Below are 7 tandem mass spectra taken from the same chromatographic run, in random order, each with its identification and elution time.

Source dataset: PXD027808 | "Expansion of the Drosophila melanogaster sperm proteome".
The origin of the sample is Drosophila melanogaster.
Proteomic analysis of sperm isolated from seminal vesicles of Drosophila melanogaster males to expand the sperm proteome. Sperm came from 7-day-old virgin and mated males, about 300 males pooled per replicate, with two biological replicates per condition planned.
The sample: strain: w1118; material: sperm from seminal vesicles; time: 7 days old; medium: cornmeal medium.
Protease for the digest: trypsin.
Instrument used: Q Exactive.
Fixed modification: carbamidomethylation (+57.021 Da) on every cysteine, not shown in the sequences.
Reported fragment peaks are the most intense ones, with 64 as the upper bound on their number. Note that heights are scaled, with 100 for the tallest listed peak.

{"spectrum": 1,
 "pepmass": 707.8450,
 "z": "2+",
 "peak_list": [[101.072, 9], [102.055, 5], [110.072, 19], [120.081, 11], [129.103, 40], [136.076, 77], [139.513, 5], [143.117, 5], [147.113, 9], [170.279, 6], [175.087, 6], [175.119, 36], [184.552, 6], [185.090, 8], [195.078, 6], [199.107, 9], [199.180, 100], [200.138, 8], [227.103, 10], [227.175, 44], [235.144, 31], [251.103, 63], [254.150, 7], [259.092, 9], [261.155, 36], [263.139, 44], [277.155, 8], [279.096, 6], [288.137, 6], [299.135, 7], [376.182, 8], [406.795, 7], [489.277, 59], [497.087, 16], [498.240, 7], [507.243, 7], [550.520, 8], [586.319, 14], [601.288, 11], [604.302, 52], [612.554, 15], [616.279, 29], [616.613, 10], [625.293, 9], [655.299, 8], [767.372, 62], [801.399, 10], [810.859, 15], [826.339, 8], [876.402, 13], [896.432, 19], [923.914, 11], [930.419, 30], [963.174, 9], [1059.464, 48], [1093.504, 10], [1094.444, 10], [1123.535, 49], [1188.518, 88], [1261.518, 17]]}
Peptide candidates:
- LIEEYYN[Deamidated]SLNR | fairly high
Interpreted peaks: imm. E = 102.06, imm. Y = 136.08, y1 = 175.12, a2 = 199.18, b2 = 227.18, internal-YN[Deamidated]-CO = 251.10, internal-EE = 259.09, internal-YN[Deamidated] = 279.10, y4 = 489.28, y5 = 604.30, y6 = 767.37, y7 = 930.42, y8 = 1059.46, y9 = 1188.52
Retention time: 56.6 min

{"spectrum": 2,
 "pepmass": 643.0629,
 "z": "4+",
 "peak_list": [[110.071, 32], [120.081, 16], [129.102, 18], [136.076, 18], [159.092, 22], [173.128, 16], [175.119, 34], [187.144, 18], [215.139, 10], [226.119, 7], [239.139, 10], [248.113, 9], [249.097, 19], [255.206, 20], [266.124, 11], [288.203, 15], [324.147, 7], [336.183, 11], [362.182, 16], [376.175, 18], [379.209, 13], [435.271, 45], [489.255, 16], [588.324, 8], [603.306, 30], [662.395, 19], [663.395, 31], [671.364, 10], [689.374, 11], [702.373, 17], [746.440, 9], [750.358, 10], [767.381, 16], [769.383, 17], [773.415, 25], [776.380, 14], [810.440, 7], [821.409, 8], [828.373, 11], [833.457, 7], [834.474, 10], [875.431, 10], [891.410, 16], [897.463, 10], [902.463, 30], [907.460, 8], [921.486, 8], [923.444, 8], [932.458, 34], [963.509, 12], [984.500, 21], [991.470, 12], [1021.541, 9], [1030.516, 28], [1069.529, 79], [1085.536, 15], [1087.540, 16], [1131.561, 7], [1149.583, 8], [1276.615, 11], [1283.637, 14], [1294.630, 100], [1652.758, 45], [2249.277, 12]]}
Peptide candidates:
- THHLVTVEN[Deamidated]GWPQHGVGAEICAR | fairly high
Interpreted peaks: imm. H = 110.07, imm. W = 159.09, y1 = 175.12, internal-PQ = 226.12, internal-QH = 266.12, b6-H2O++ = 336.18, b3 = 376.18, b4 = 489.26, b5 = 588.32, b6-H2O = 671.36, b6 = 689.37, y14++ = 769.38, y7 = 776.38, y8 = 875.43, y16++ = 891.41, y9 = 932.46, y18++ = 991.47, y10 = 1069.53, y12-H2O = 1276.62, y12 = 1294.63, y15 = 1652.76
Retention time: 65.5 min

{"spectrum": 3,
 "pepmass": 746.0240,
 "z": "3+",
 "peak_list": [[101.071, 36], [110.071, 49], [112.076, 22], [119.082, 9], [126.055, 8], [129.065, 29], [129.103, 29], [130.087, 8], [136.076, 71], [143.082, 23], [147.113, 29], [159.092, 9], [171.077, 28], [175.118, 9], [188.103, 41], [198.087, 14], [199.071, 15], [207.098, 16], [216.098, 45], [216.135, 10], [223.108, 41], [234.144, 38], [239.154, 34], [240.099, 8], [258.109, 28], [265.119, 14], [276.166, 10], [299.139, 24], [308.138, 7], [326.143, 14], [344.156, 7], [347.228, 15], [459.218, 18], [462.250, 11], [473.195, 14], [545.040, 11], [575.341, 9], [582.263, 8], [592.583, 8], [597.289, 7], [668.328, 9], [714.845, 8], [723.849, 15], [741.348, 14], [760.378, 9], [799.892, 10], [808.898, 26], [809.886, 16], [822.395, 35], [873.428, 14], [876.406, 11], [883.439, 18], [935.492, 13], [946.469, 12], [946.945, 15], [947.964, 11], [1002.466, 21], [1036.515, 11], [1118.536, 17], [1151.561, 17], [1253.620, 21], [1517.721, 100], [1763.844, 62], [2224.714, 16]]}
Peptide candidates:
- NTQEFVAGHTN[Deamidated]TISCLDLSK | high
Interpreted peaks: imm. Q = 101.07, imm. H = 110.07, internal-AG = 129.07, y1-H2O = 129.10, y1-NH3 = 130.09, y1 = 147.11, a2 = 188.10, b2-H2O = 198.09, b2-NH3 = 199.07, b2 = 216.10, y2-H2O = 216.14, y2 = 234.14, internal-QE-H2O = 240.10, internal-QE = 258.11, b3-H2O = 326.14, b3 = 344.16, y3 = 347.23, y4 = 462.25, b4 = 473.20, y5 = 575.34, y13-H2O++ = 714.85, y13++ = 723.85, y15-H2O++ = 799.89, y15++ = 808.90, y7 = 822.40, y16-H2O++ = 873.43, y8 = 935.49, y17++ = 946.95, y18-NH3++ = 1002.47, y9 = 1036.52, y10 = 1151.56, y14 = 1517.72, y16 = 1763.84
Retention time: 61.6 min

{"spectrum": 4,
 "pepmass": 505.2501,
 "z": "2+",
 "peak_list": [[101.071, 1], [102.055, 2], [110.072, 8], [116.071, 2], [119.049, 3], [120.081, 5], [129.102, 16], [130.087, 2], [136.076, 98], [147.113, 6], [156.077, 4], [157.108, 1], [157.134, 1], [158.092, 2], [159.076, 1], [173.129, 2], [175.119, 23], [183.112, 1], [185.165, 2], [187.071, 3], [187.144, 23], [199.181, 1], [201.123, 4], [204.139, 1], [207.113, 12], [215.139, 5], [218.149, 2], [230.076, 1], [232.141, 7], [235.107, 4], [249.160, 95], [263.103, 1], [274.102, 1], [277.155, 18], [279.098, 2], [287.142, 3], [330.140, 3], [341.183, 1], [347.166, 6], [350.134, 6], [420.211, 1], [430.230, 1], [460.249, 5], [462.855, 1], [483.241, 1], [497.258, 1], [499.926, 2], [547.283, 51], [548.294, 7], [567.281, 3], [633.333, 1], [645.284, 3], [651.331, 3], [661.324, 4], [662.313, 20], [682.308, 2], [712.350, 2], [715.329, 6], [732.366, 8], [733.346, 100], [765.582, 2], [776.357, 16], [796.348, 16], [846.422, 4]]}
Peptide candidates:
- YIAN[Deamidated]SLGDR | high
Interpreted peaks: imm. Y = 136.08, y1-H2O = 157.11, y1-NH3 = 158.09, internal-AN[Deamidated]-CO = 159.08, internal-SL-CO = 173.13, y1 = 175.12, internal-SL-H2O = 183.11, internal-AN[Deamidated] = 187.07, internal-SL = 201.12, a2 = 249.16, internal-AN[Deamidated]S = 274.10, b2 = 277.16, y3-NH3 = 330.14, y3 = 347.17, y4 = 460.25, y5 = 547.28, y6-NH3 = 645.28, y6 = 662.31, y7-H2O = 715.33, y7 = 733.35, y8 = 846.42
Retention time: 41.6 min

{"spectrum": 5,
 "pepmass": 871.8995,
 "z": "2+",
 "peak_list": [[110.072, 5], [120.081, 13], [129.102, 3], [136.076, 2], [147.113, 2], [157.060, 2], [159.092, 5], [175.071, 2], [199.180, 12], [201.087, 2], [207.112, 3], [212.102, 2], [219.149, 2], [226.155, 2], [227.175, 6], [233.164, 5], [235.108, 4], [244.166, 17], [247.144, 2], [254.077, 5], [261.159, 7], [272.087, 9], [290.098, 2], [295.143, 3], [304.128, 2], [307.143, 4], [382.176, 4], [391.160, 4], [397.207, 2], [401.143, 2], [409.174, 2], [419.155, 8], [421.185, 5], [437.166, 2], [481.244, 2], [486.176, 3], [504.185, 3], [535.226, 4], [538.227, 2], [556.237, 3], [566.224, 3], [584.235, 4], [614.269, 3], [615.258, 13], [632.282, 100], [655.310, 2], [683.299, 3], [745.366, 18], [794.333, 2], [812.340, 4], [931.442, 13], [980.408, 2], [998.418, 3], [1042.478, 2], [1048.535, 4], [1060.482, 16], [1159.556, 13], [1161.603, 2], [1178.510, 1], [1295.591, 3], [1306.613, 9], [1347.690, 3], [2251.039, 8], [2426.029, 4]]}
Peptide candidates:
- N[Deamidated]SSFFVEWIPNNCK | high
Interpreted peaks: imm. F = 120.08, y1-H2O = 129.10, y1 = 147.11, imm. W = 159.09, a2 = 175.07, internal-SF-CO = 207.11, internal-PN = 212.10, internal-FV-CO = 219.15, internal-SF = 235.11, internal-FV = 247.14, b3-H2O = 272.09, b3 = 290.10, internal-FF = 295.14, y2 = 307.14, internal-SFF = 382.18, a4 = 409.17, b4-H2O = 419.16, y3 = 421.19, b4 = 437.17, internal-SFFV = 481.24, internal-PNNC = 486.18, y4 = 535.23, a5 = 556.24, b5-H2O = 566.22, b5 = 584.24, y5-NH3 = 615.26, y5 = 632.28, a6 = 655.31, b6 = 683.30, y6 = 745.37, b7-H2O = 794.33, b7 = 812.34, y7 = 931.44, b8-H2O = 980.41, b8 = 998.42, y8-H2O = 1042.48, y8 = 1060.48, y9 = 1159.56, y10 = 1306.61
Retention time: 92.2 min

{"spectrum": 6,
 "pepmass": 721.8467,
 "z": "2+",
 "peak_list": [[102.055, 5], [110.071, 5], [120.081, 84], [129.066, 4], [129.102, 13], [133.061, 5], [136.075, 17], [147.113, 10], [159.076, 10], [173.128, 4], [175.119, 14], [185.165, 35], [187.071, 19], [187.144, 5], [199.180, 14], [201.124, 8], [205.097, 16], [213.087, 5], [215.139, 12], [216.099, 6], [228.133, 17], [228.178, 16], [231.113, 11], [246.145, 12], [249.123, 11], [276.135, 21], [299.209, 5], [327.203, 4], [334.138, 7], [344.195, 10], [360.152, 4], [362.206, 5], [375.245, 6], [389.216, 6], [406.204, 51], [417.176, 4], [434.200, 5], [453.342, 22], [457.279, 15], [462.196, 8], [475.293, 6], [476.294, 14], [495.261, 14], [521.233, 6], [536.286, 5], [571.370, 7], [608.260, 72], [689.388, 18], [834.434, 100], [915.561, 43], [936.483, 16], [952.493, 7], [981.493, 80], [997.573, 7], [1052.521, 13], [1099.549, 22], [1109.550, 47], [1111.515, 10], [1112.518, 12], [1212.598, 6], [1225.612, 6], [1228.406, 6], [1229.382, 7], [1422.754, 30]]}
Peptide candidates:
- GEFGAFLISDGSSR | high
Interpreted peaks: imm. E = 102.06, imm. F = 120.08, internal-GA = 129.07, a2 = 159.08, internal-IS-CO = 173.13, y1 = 175.12, b2 = 187.07, internal-IS = 201.12, internal-FG = 205.10, internal-FGA = 276.14, b3 = 334.14, internal-GAFL = 389.22, y4 = 406.20, a5 = 434.20, b5 = 462.20, y5 = 521.23, y6 = 608.26, y8 = 834.43, y9 = 981.49, y10 = 1052.52, y11 = 1109.55
Retention time: 74.2 min

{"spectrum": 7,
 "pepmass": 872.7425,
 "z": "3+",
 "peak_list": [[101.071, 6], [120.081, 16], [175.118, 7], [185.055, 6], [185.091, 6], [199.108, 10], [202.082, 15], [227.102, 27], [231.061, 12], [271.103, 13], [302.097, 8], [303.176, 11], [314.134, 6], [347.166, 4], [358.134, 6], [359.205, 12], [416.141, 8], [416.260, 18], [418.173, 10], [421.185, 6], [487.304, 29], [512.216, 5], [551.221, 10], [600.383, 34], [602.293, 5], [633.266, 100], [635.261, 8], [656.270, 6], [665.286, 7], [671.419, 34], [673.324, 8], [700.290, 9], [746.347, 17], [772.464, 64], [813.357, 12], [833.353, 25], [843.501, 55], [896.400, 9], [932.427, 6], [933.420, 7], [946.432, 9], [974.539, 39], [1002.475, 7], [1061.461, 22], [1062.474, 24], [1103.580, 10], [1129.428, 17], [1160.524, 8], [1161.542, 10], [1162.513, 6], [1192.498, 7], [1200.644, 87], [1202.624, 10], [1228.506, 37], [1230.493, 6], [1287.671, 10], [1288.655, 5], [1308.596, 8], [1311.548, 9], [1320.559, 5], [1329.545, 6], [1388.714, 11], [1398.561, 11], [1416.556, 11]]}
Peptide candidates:
- N[Deamidated]DANPATHCFVTSPEMATALAIAGR | high
Interpreted peaks: imm. F = 120.08, y1 = 175.12, internal-SP = 185.09, internal-PE-CO = 199.11, internal-PE = 227.10, b2 = 231.06, b3 = 302.10, y3 = 303.18, internal-SPE = 314.13, b4 = 416.14, y4 = 416.26, y5 = 487.30, y6 = 600.38, b12-H2O++ = 656.27, b12++ = 665.29, y7 = 671.42, b13-NH3++ = 700.29, y8 = 772.46, y9 = 843.50, y10 = 974.54, y11 = 1103.58, b10 = 1129.43, y12 = 1200.64, b11 = 1228.51, y13 = 1287.67, b12-H2O = 1311.55, b12 = 1329.55, y14 = 1388.71, b13-H2O = 1398.56
Retention time: 82.2 min